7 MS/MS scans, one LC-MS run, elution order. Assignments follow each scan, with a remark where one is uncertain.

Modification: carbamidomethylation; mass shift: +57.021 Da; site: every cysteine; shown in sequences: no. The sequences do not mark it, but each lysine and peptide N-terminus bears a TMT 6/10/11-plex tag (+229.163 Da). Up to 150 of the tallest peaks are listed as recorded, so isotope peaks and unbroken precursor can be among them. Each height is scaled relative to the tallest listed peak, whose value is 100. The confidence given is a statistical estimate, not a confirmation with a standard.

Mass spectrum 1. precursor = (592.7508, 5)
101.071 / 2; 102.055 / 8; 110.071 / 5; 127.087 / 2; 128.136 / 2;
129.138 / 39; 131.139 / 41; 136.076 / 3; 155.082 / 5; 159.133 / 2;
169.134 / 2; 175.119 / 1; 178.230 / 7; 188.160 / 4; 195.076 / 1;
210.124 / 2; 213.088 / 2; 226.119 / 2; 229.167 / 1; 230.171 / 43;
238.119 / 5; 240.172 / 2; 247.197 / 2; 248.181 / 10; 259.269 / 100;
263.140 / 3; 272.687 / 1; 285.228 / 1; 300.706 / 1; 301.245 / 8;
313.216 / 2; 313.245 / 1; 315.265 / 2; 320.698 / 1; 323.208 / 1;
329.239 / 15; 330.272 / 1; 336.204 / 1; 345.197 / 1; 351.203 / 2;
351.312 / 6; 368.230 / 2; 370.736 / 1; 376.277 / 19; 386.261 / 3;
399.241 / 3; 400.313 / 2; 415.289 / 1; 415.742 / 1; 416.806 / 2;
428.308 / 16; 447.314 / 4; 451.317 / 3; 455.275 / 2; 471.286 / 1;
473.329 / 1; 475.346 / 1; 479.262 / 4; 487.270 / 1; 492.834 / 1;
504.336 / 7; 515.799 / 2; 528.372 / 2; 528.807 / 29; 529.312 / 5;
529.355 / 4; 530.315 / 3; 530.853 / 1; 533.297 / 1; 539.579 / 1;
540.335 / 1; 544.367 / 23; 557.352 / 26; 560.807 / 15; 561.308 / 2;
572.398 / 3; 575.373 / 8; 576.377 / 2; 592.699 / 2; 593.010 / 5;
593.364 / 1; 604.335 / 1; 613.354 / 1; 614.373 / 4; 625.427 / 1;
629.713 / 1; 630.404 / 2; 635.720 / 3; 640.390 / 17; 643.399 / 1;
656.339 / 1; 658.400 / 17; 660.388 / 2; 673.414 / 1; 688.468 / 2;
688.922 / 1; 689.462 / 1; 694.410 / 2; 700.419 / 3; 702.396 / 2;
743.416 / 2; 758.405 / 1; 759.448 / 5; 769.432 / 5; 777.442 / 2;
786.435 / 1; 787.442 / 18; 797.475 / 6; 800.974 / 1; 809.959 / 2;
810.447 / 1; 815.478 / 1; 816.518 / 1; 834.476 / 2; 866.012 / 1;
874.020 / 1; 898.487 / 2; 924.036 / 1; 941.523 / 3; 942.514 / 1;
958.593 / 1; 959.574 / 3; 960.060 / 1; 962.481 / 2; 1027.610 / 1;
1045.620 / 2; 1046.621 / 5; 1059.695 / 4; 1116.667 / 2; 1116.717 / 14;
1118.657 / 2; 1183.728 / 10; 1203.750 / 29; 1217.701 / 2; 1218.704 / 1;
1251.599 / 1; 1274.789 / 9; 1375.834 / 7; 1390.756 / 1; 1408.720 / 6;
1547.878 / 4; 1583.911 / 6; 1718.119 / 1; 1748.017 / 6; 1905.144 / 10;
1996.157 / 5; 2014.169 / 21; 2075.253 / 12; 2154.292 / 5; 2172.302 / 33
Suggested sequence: VVETEPGIKGDTASGGTKPAK selected as M+1
P(correct): 0.99
Modifications: only the fixed ones
Formula: C119[13C]16H228N28[15N]4O40
Residues the ladder does not order: G10-D11, G16-T17
Annotation:
mz,ion
230.171,whole tag
131.139,tag reporter
129.138,tag reporter
2172.302,y16
1203.750,y8
557.352,b3
544.367,y3
376.277,y1
787.442,b5
640.390,b4-H2O
658.400,b4
428.308,b2
329.239,b1
1116.717,y7
2075.253,y15
1905.144,y13
1274.789,y9
301.245,a1
102.055,E immonium
1375.834,y10
797.475,int(PGIKGD)
1583.911,b11
759.448,a5
2154.292,y16-H2O
769.432,b5-H2O
155.082,int(PG)
447.314,y2
1547.878,y12
1059.695,y6
529.355,a3
530.315,int(KGD)
941.523,b7
635.720,y13 3+
451.317,y4 2+
630.404,a4
400.313,a2
127.087,int(PG-CO)
128.136,tag reporter
528.372,int(GIK)
834.476,b12-NH3 2+
415.289,int(KG)
625.427,int(PGIK)
673.414,y14 3+
272.687,y3 2+
643.399,int(IKGD)
492.834,y5-H2O 2+

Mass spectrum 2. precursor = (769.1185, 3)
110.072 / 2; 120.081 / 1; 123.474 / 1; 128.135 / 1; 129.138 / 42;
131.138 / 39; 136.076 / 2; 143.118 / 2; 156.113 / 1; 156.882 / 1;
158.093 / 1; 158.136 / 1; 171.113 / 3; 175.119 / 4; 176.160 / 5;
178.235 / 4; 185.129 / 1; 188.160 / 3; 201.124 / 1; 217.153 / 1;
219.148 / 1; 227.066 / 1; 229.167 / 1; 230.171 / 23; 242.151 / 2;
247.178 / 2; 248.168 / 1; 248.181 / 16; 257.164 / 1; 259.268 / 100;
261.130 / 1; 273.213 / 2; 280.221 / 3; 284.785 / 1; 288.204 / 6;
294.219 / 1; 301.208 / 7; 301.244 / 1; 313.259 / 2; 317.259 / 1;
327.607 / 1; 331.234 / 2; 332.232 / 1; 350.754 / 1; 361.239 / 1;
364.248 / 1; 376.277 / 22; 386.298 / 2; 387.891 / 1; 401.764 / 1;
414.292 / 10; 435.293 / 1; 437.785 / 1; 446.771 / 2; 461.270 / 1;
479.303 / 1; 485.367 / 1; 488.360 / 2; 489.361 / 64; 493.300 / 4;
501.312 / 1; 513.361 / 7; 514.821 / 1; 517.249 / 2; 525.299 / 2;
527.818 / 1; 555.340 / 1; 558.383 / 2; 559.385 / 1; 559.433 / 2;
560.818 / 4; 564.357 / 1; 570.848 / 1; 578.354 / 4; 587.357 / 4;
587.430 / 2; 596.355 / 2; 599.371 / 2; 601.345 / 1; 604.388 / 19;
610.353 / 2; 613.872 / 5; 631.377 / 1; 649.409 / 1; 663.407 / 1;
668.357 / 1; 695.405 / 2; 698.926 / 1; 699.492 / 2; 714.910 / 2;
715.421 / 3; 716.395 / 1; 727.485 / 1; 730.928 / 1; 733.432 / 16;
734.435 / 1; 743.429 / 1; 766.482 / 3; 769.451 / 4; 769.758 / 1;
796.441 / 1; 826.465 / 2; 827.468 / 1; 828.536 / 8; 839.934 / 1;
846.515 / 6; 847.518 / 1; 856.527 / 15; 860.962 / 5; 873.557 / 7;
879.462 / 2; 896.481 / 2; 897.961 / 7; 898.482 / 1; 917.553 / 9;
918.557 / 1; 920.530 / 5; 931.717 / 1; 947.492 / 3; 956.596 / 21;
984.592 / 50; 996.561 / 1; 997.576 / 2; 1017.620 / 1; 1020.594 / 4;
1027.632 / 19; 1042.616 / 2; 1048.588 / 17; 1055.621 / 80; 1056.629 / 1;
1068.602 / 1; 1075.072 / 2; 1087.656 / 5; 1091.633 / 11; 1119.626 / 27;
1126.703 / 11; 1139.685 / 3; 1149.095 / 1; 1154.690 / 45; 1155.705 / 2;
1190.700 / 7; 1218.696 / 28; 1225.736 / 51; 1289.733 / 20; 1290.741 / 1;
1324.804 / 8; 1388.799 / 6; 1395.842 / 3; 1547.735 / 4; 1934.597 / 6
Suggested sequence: KGM(ox)EQAVAVAIEN(deam)LK
P(correct): 0.99
Modifications: oxidation on M3 and deamidation on N13
Formula: C93[13C]12H180N21[15N]3O30S
Error: +0.2 ppm
Residues the ladder does not order: G2-E4
Annotation:
mz,ion
1055.621,b6-CH4SO
489.361,y2
1225.736,b8-CH4SO
984.592,b5-CH4SO
1154.690,b7-CH4SO
129.138,tag reporter
131.138,tag reporter
1218.696,b7
1119.626,b6
230.171,whole tag
376.277,y1
1289.733,b8
604.388,y3
1048.588,b5
733.432,y4
856.527,b4-CH4SO
1091.633,a6
917.553,y6
1324.804,b9-CH4SO
1190.700,a7
1388.799,b9
846.515,y5
1087.656,y8
920.530,b4
1020.594,a5
587.357,y3-NH3
715.421,y4-H2O
1395.842,b10-CH4SO
587.430,b1
242.151,int(AVA)
559.433,a1
727.485,b3-CH4SO
918.557,y6 M+1
1290.741,b8 M+1
128.135,tag reporter
847.518,y5 M+1
734.435,y4 M+1
1056.629,b6-CH4SO M+1
294.219,b1 2+

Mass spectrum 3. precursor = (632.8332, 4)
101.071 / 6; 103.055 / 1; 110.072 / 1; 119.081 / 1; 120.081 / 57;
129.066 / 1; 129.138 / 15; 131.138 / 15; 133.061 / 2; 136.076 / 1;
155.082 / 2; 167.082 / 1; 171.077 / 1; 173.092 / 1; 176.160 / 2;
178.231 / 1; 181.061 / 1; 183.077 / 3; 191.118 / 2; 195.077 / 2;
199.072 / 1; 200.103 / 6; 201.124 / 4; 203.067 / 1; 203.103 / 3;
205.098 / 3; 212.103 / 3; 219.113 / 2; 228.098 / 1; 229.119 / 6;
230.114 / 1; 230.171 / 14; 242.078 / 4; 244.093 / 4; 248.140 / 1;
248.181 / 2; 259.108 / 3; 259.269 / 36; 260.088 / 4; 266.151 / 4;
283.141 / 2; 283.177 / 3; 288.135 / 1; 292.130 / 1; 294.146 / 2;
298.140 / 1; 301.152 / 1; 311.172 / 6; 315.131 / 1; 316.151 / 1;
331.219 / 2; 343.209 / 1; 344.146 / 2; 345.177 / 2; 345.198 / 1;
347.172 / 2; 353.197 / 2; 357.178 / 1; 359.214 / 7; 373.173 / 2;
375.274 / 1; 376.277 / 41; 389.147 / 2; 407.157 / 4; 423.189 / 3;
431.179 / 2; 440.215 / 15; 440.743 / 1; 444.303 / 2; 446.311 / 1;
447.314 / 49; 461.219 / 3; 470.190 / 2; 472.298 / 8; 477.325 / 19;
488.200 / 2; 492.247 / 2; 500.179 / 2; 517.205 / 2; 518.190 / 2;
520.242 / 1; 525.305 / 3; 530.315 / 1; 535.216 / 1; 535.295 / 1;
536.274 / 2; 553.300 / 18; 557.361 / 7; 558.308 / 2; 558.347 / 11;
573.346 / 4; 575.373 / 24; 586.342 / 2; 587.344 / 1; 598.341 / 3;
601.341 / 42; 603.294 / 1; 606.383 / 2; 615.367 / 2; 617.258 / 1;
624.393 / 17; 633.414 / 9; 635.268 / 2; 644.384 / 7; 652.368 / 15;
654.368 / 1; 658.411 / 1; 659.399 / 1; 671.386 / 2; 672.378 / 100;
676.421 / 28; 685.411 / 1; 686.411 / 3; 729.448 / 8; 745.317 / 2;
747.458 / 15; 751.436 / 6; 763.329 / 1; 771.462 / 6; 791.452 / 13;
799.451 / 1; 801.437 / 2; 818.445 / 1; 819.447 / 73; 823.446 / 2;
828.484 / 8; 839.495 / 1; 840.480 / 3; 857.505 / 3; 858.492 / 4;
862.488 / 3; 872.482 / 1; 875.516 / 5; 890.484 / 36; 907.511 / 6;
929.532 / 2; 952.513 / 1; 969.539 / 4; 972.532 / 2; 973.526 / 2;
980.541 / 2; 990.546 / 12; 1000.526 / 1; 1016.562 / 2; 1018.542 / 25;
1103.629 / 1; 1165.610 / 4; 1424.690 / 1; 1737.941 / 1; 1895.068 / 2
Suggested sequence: ELEAFAQFGSDLDQATQAK selected as M+1
P(correct): 0.99
Modifications: only the fixed ones
Formula: C106[13C]8H177N25[15N]2O37
Residues the ladder does not order: G9-D11
Annotation:
mz,ion
672.378,b4
819.447,b5
120.081,F immonium
447.314,y2
601.341,b3
376.277,y1
890.484,b6
676.421,y4
1018.542,b7
575.373,y3
131.138,tag reporter
747.458,y5
129.138,tag reporter
230.171,whole tag
791.452,a5
990.546,y7
558.347,y3-NH3
472.298,b2
729.448,y5-H2O
359.214,b1
557.361,y3-H2O
644.384,a4
200.103,int(AQ)
101.071,Q immonium
229.119,int(DL)
875.516,y6
407.157,int(FGSD)
242.078,int(GSD-H2O)
858.492,y6-NH3
1165.610,b8
573.346,a3
260.088,int(GSD)
244.093,int(DQ)
201.124,int(DL-CO)
212.103,int(TQ-H2O)
862.488,a6
857.505,y6-H2O
205.098,int(FG)
973.526,y7-NH3
155.082,int(AT-H2O)
191.118,int(AF-CO)
219.113,int(AF)
283.141,int(QAT-H2O)
444.303,a2
801.437,b5-H2O
344.146,int(DLD)
972.532,y7-H2O
331.219,a1
347.172,int(FAQ)
373.173,int(GSDL)
431.179,int(SDLD)
315.131,int(DQA)
298.140,int(SDL-H2O)
654.368,b4-H2O
357.178,int(LDQ)
658.411,y4-H2O
230.114,int(TQ)
659.399,y4-NH3
1424.690,b11
316.151,int(SDL)
872.482,b6-H2O
1103.629,y8
292.130,int(FGS)
203.067,int(SD)
301.152,int(QAT)
1000.526,b7-H2O
173.092,int(AT)

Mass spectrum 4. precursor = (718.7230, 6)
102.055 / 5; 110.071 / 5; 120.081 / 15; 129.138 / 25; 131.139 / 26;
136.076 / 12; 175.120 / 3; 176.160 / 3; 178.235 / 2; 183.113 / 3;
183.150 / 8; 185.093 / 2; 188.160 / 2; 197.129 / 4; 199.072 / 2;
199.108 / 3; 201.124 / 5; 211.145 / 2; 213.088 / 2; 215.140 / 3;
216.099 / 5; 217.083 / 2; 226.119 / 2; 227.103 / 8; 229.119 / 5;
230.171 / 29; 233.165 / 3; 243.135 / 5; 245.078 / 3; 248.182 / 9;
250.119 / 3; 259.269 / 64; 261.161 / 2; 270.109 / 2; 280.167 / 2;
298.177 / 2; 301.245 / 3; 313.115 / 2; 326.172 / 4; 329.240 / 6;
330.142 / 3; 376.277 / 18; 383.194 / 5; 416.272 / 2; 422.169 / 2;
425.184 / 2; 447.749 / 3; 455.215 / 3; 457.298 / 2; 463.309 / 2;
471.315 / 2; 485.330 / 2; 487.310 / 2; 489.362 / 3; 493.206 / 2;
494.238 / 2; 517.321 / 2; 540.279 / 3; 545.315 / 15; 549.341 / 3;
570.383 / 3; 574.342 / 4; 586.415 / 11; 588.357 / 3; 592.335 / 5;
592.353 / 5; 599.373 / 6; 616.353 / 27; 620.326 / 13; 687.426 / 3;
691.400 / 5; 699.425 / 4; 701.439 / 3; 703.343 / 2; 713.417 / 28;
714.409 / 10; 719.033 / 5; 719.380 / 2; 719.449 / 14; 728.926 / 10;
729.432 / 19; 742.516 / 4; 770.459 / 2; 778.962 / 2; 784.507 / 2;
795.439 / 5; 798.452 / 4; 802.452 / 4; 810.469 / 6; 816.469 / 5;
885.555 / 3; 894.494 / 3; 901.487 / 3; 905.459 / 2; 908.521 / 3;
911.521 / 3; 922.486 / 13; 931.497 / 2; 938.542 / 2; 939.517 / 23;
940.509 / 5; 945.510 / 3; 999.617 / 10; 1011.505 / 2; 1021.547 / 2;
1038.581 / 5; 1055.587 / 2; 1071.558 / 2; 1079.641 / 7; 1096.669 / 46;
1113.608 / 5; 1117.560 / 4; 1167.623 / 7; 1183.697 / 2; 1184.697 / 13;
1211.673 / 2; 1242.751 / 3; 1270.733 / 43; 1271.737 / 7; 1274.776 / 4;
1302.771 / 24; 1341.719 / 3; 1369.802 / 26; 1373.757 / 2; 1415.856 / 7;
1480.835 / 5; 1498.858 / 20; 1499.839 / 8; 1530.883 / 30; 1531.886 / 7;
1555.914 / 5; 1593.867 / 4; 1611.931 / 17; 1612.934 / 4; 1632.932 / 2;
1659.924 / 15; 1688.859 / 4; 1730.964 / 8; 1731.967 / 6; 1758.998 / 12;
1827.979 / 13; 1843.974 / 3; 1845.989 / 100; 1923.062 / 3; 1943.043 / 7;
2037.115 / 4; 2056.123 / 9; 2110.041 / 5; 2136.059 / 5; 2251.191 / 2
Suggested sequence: VSEALSEKLDEADPISQNYFLEVSSPGAERPLK selected as M+1
P(correct): 0.75
Close rivals: VSEALSEKLDEADPISQN(deam)YFLEVSSPGAERPLK, 0.20; VSEALSEKLDEADPISQ(deam)NYFLEVSSPGAERPLK, 0.05
Annotation (first sequence):
mz,ion
1845.989,b13
1096.669,y8
1270.733,y10
1530.883,b10
230.171,whole tag
616.353,b4
131.139,tag reporter
1369.802,y11
129.138,tag reporter
1302.771,b8
1498.858,y12
729.432,b5
376.277,y1
1611.931,y13
120.081,F immonium
1659.924,b11
545.315,b3
1184.697,y9 M+1
1827.979,b13-H2O
136.076,Y immonium
1758.998,y14
586.415,y3
999.617,y7
2056.123,b15
1730.964,b12
183.150,int(PI-CO)
1079.641,y8-NH3
1271.737,y10 M+1
1415.856,b9
1943.043,b14
1531.886,b10 M+1
329.240,b1
1731.967,b12 M+1
1480.835,y12-H2O
229.119,int(LD)
592.353,y9 2+
102.055,E immonium
216.099,int(SQ)
201.124,int(LS)
816.469,b6
243.135,int(LE)
1274.776,a8
574.342,int(SEK)
1612.934,y13 M+1
699.425,b9-H2O 2+
742.516,y4
326.172,int(DPI)
798.452,b6-H2O
233.165,int(FL-CO)
489.362,y2
183.113,int(LS-H2O)
301.245,a1
945.510,b7
245.078,int(DE)
701.439,a5
687.426,int(LSEK)
540.279,int(PISQN)
215.140,int(LE-CO)
588.357,a4
330.142,int(SQN)
298.177,int(PIS)
425.184,int(NYF)
280.167,int(PIS-H2O)
211.145,int(PI)
487.310,int(EK)
217.083,int(SE)
199.072,int(SE-H2O)
261.161,int(FL)
213.088,int(DP)
493.206,int(SQNY)
1183.697,y9
416.272,b2
703.343,int(PISQNY)
226.119,int(PGA)
517.321,a3
185.093,int(SP)
2251.191,y18

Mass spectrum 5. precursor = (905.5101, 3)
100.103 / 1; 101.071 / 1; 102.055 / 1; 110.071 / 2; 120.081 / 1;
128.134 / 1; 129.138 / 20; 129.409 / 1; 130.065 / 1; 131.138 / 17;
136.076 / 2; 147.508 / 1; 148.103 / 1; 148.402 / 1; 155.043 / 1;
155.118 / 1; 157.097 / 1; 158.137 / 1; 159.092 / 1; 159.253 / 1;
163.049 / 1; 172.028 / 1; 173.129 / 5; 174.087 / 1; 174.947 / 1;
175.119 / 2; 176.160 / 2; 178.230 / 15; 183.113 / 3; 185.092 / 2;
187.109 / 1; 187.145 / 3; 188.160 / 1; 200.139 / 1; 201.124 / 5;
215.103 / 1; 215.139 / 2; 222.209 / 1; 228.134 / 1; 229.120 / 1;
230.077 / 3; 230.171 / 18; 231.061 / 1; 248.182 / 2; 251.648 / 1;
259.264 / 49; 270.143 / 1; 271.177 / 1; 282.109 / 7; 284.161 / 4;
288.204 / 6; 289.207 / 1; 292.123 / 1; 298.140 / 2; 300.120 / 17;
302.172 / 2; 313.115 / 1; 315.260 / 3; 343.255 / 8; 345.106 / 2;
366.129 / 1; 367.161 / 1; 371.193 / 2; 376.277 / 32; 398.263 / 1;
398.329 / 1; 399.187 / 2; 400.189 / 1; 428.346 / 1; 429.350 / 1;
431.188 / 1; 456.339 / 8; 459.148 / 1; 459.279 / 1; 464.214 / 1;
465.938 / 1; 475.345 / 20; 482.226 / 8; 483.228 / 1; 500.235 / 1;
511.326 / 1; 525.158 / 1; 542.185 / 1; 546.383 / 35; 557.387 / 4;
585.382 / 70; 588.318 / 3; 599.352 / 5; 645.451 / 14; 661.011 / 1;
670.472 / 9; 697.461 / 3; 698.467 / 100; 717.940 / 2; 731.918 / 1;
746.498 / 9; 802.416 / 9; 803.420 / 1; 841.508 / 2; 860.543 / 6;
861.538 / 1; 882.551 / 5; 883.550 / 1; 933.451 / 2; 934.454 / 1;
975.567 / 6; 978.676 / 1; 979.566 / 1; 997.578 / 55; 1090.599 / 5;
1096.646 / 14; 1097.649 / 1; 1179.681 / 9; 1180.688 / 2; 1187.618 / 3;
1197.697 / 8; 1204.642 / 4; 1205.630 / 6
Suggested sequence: LLEIPSDVTVTLNDN(deam)NTVAVK
P(correct): 0.95
Modifications: deamidation on N15
Formula: C114[13C]8H206N26[15N]2O40
Error: -2.6 ppm
Residues the ladder does not order: P5-S6, V10-L12
Annotation:
mz,ion
698.467,b4
585.382,b3
997.578,b7
546.383,y3
376.277,y1
129.138,tag reporter
475.345,y2
230.171,whole tag
131.138,tag reporter
300.120,int(PSD)
645.451,y4
1096.646,b8
746.498,y5
1179.681,b9-H2O
670.472,a4
456.339,b2
343.255,b1
1197.697,b9
282.109,int(PSD-H2O)
975.567,y7
860.543,y6
882.551,b6
1090.599,y8
173.129,int(VT-CO)
201.124,int(VT)
284.161,int(TVT-H2O)
557.387,a3
1204.642,y9
187.145,int(TL-CO)
183.113,int(VT-H2O)
230.077,int(ND)
1187.618,y9-NH3
315.260,a1
215.139,int(TL)
399.187,int(PSDV)
302.172,int(TVT)
345.106,int(NDN(deam))
185.092,int(PS)
1180.688,b9-H2O M+1
428.346,a2
187.109,int(DV-CO)
459.148,int(NDN(deam)N)
979.566,b7-H2O
500.235,int(PSDVT)
228.134,int(LN)
200.139,int(LN-CO)
215.103,int(DV)
231.061,int(DN(deam))
157.097,int(PS-CO)
128.134,tag reporter
400.189,int(PSDV) M+1
429.350,a2 M+1
102.055,E immonium
1097.649,b8 M+1
883.550,b6 M+1

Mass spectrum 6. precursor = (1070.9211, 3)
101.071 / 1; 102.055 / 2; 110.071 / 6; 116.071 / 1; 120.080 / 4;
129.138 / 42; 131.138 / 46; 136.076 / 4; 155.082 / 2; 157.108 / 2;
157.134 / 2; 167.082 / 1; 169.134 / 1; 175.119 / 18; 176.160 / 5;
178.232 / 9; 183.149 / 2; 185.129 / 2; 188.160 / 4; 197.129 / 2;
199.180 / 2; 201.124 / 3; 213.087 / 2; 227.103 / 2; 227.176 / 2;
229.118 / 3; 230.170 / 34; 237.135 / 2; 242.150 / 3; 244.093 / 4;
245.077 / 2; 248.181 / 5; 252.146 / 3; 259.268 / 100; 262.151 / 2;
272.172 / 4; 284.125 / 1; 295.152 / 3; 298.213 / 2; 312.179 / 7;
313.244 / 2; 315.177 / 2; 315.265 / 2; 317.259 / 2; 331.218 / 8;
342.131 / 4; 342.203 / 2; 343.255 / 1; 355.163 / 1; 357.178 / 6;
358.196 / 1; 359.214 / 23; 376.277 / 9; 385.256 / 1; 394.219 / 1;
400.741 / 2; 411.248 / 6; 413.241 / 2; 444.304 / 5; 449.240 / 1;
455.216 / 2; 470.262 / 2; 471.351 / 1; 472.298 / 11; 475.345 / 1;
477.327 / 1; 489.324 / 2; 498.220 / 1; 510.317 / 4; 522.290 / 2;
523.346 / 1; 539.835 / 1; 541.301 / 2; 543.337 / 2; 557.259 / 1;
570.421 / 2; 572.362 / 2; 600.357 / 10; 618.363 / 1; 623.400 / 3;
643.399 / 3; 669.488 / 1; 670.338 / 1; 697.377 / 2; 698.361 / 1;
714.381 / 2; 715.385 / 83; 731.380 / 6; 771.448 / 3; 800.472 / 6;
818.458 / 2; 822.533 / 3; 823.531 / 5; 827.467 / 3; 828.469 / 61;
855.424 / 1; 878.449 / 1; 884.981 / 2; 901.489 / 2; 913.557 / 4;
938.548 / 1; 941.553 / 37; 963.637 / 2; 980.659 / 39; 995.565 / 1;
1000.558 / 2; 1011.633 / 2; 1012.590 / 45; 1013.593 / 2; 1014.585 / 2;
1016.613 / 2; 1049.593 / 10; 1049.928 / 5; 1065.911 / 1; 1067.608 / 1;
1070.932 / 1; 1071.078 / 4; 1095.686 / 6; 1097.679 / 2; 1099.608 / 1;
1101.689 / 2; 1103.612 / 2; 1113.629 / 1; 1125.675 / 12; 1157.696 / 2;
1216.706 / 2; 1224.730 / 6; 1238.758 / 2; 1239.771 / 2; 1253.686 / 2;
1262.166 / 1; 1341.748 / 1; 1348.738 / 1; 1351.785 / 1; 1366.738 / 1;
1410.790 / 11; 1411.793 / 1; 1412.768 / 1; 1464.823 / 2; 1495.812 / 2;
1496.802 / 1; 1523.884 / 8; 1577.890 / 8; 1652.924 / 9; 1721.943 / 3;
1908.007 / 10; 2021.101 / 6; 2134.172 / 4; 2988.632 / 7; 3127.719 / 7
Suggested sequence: ELQDIIAILGM(ox)DELGEEDKLVVHR selected as M+1
P(correct): 0.99
Modifications: oxidation on M11
Formula: C135[13C]8H239N33[15N]2O45S
Residues the ladder does not order: G10-D12, G15-E16
Annotation:
mz,ion
715.385,b4
828.469,b5
131.138,tag reporter
1012.590,b7
129.138,tag reporter
980.659,y6
941.553,b6
230.170,whole tag
359.214,b1
175.119,y1
1125.675,b8
472.298,b2
1410.790,y10
1908.007,y15-CH4SO
600.357,b3
1652.924,y12
331.218,a1
1523.884,y11
312.179,y2
800.472,a5
731.380,int(EEDK)
110.071,H immonium
357.178,int(LQD)
1095.686,y7
1224.730,y8
2021.101,y16-CH4SO
411.248,y3
444.304,a2
510.317,y4
2134.172,y17-CH4SO
244.093,int(QD)
913.557,a6
623.400,y5
201.124,int(DI-CO)
295.152,y2-NH3
242.150,int(LQ)
229.118,int(DI)
572.362,a3
185.129,int(IA)
570.421,int(KLV)
1238.758,b9
1097.679,a8
818.458,y12-NH3 2+
697.377,b4-H2O
227.176,int(II)
157.108,y1-H2O
157.134,int(IA-CO)
245.077,int(DE)
413.241,int(DIIA)
470.262,int(LQDI)
298.213,int(IIA)
342.203,int(DII)
102.055,E immonium
199.180,int(II-CO)
1239.771,b9 M+1
1013.593,b7 M+1
963.637,y6-NH3
237.135,int(VH)
669.488,int(KLVV)
698.361,b4-NH3
471.351,int(KL)
539.835,y7-NH3 2+
101.071,Q immonium
995.565,b7-NH3
394.219,y3-NH3
1411.793,y10 M+1

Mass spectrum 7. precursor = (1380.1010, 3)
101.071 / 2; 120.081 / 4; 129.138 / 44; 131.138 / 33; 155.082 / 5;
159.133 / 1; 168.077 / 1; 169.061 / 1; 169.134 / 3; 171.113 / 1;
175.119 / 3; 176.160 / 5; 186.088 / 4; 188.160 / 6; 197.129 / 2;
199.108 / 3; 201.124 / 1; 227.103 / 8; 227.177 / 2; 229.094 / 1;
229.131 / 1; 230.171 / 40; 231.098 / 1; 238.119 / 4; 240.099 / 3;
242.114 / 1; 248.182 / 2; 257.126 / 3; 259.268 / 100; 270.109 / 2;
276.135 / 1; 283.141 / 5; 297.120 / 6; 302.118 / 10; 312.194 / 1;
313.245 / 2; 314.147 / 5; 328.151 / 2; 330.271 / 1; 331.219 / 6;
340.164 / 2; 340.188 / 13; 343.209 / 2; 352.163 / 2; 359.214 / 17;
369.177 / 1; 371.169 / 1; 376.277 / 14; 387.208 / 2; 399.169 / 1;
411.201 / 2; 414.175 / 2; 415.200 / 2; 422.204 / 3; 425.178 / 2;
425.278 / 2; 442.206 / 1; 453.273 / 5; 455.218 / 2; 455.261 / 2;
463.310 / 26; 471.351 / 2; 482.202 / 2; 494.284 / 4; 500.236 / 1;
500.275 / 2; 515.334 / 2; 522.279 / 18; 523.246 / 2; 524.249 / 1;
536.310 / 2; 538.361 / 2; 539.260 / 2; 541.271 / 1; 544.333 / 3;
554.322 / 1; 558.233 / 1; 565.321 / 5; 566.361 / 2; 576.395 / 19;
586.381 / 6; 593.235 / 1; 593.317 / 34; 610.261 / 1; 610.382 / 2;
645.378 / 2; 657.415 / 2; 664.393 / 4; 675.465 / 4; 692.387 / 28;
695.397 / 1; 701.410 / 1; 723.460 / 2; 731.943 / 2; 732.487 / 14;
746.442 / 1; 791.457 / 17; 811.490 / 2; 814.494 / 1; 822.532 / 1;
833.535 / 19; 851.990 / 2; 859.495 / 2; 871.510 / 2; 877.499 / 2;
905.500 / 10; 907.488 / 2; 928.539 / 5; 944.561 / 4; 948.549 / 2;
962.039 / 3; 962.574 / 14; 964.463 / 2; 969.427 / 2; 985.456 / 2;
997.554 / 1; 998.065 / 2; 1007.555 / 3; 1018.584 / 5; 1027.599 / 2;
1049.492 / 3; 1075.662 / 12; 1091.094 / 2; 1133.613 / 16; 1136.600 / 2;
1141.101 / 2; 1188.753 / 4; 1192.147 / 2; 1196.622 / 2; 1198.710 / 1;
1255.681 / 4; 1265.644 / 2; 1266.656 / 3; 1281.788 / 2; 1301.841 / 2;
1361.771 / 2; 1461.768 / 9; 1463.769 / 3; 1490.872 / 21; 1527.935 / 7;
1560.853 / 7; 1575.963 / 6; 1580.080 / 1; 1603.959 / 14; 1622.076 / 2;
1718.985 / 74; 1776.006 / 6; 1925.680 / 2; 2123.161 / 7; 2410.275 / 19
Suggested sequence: EYAVVNLDKLN(deam)GFAEGTEVTPELLLETGVISK selected as M+1
P(correct): 0.90
Modifications: deamidation on N11
Formula: C179[13C]12H309N38[15N]3O59
Residues the ladder does not order: G16-E18, V19-T20, P21-E22
Annotation:
mz,ion
1718.985,b11
129.138,tag reporter
230.171,whole tag
593.317,b3
131.138,tag reporter
692.387,b4
463.310,y2
1490.872,b9
576.395,y3
2410.275,b18
833.535,y6
522.279,b2
359.214,b1
791.457,b5
1133.613,b8
732.487,y5
962.574,y7
1603.959,b10
376.277,y1
340.188,int(PEL)
1075.662,y8
905.500,b6
227.103,int(PE)
1527.935,y12
2123.161,b15
1575.963,a10
586.381,int(LDK)
331.219,a1
1776.006,b12
453.273,int(PELL)
565.321,a3
1018.584,b7
664.393,a4
944.561,y7-H2O
494.284,a2
675.465,y4
1188.753,y9
120.081,F immonium
199.108,int(TP)
962.039,b13 2+
1301.841,y10
328.151,int(TPE)
877.499,a6
566.361,int(PELLL)
471.351,int(KL)
227.177,int(LL)
171.113,int(AV)
276.135,int(GFA)
701.410,int(DKLN(deam))
997.554,b14 2+
201.124,int(VT)
231.098,int(TE)

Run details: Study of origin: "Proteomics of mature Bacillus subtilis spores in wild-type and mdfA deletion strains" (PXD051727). The sample is from Bacillus subtilis PY79. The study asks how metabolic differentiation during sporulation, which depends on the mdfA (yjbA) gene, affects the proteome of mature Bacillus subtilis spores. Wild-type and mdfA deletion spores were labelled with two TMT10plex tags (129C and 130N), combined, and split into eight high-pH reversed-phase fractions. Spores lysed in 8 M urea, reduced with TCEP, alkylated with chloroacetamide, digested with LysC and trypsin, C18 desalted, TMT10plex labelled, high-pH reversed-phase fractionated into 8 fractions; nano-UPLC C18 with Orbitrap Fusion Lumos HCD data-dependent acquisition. Protein cleavage by trypsin.